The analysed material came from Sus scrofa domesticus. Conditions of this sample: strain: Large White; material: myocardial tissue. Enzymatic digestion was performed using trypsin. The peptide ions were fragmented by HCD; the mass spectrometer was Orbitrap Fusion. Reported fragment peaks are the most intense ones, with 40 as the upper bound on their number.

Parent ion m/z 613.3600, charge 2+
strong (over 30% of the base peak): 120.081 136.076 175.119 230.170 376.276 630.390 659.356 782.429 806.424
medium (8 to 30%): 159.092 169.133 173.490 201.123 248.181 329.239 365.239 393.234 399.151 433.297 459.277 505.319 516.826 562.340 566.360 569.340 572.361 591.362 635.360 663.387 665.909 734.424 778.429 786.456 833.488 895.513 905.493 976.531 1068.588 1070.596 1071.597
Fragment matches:
175.12,y1 +R
591.36,y5
833.49,y7 +LE
393.23,b1 +[TMT6plex]-Y
635.36,b3 +LE
782.43,b4 +F
895.51,b5 +L
365.24,a1
120.08,Imm-F
136.08,Imm-Y
230.17,intact tag
Peptide: [TMT6plex]-YLEFLVGR [almost certain, 99%]
Calculated mass: 1224.7069 Da | Explained intensity: 36% | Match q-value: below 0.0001 | Precursor neutral mass: 1224.705 Da | Residues the ladder does not order: L2-E3, V6-G7